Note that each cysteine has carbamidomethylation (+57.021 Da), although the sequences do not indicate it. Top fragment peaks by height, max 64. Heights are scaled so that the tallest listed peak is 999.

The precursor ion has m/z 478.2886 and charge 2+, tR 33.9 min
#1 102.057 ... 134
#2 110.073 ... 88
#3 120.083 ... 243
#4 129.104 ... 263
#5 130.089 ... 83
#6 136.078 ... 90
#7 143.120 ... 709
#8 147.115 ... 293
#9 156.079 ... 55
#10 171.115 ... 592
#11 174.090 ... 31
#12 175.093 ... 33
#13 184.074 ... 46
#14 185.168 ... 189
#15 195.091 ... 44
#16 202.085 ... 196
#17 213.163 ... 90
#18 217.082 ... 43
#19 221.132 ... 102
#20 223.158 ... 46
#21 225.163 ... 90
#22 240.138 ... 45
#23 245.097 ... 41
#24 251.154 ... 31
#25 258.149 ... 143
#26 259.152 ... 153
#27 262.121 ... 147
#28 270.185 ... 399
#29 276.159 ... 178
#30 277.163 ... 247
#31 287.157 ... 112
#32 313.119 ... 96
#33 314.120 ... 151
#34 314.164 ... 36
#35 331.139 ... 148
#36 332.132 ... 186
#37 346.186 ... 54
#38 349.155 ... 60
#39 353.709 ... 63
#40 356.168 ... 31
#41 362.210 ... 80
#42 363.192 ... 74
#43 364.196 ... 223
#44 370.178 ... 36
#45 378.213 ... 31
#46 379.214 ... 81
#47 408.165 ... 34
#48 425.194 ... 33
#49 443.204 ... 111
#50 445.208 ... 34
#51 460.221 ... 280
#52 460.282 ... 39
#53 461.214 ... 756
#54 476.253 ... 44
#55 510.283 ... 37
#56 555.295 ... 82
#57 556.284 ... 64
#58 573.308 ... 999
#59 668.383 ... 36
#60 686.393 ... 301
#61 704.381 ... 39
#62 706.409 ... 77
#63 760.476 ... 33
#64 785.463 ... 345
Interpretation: AVVLPNGTGK
P(correct): 0.99
Other candidates: none
Mods: none
Molecular formula: C42H74N12O13
Mass error: +13.4 ppm
Share of listed intensity explained: 49%
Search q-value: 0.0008
Measured neutral mass: 954.563 Da
Peptide ends: one end was not made by the enzyme
Residues the ladder does not order: A1-V2, G7-G9
Ions assigned: y1-H2O+ at 129.10, y1-NH3+ at 130.09, a2+ at 143.12, y1+ at 147.12, b2+ at 171.12, internal-VL-CO at 185.17, internal-VL at 213.16, b3+ at 270.19, y6++ at 287.16, y4+ at 362.21, internal-PNGT at 370.18, y5+ at 476.25, y6-H2O+ at 555.30, y6-NH3+ at 556.28, y6+ at 573.31, y7-H2O+ at 668.38, y7+ at 686.39, y8+ at 785.46

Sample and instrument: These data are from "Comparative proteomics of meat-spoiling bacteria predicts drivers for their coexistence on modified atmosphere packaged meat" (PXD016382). Conditions of this sample: material: bacterial cells; medium: meat simulation medium; time: exponential growth phase. For digestion, trypsin was used. Data were collected with HCD fragmentation on Q Exactive HF-X.